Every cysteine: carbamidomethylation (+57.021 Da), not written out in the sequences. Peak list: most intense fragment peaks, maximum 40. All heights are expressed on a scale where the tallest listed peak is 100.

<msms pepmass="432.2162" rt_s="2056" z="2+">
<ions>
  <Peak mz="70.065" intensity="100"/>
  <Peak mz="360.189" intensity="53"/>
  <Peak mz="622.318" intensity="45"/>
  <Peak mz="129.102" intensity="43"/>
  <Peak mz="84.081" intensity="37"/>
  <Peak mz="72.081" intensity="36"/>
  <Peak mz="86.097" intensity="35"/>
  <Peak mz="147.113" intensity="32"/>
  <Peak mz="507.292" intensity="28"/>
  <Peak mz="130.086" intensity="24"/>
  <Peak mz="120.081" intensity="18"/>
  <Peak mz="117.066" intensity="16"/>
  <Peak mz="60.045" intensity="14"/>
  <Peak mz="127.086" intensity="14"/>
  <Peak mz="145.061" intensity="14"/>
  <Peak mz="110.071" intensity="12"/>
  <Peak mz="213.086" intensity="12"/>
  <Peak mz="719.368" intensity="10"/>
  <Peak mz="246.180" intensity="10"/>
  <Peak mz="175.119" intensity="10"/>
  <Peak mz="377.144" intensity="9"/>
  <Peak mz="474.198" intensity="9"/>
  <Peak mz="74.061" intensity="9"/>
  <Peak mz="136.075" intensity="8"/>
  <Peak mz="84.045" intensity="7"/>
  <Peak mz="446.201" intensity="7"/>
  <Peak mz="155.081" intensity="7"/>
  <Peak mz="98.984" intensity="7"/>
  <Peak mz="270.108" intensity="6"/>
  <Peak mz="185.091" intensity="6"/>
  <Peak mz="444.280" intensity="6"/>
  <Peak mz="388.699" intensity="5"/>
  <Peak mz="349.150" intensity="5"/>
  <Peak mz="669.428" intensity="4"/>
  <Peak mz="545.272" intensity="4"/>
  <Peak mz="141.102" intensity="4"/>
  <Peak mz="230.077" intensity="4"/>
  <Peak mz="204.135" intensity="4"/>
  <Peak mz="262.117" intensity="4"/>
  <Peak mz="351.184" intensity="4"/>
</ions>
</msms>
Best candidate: SGPDGGFVK
Estimated probability: 0.99
Competing matches: -
Formula: C38H58N10O13 | Monoisotopic mass: 862.4185 Da | Matched intensity: 82% | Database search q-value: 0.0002 | Precursor neutral mass: 862.418 Da
Assigned peaks: a(1) (60.05), imm(P) (70.07), imm(V) (72.08), imm(K-NH3) (84.08), a(2) (117.07), imm(F) (120.08), internal GP-CO (127.09), y(1)-H2O (129.10), y(1)-NH3 (130.09), b(2) (145.06), y(1) (147.11), internal GP (155.08), internal PD-CO (185.09), internal PD (213.09), internal DGG (230.08), y(2) (246.18), internal GGF (262.12), internal GPD (270.11), y(7)-H2O++ (351.18), y(7)++ (360.19), internal DGGF (377.14), y(8)++ (388.70), internal PDGGF (474.20), y(5) (507.29), y(6) (622.32), y(7) (719.37)

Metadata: The sample was taken from Mytilus edulis. The peptides come from proteins digested with trypsin. The mass spectrometer was Q Exactive.